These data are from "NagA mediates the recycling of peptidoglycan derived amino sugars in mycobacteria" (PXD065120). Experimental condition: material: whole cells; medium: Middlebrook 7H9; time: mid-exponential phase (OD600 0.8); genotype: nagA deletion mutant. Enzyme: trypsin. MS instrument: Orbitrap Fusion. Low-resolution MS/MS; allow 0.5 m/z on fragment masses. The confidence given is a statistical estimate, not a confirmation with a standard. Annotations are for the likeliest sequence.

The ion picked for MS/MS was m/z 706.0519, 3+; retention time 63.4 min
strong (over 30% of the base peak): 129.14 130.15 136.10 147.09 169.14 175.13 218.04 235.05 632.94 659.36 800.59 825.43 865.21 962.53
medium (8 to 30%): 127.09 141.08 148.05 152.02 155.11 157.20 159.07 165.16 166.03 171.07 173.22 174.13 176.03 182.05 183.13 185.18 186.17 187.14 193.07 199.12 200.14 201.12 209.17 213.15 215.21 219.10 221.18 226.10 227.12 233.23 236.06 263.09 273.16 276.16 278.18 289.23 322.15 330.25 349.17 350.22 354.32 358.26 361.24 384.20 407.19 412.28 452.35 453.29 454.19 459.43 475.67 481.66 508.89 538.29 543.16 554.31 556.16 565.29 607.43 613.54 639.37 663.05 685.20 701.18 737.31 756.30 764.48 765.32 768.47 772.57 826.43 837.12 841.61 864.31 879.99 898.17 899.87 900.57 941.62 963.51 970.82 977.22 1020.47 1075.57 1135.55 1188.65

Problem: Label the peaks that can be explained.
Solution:
y1 +R 175.13
y5 554.31
y7 +LT 768.47
y8 +G 825.43
y9 +H 962.53
y10 +I 1075.57
y10++ 538.29
y11 +L 1188.65
y13++ +VL 701.18
y15++ +AQ 800.59
y19+++ 632.94
y20++ +G 977.22
b2 +YG 221.18
a2 193.07
immonium Y 136.10
y9 iso1 963.51

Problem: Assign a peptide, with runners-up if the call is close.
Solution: YGPAGAAQVLLIHGLTGHGQR [99%]

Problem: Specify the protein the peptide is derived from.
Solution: Hydrolase, alpha/beta fold LipV (lipV, I7FA07), residues 11 to 31 (shared; other genes: 1).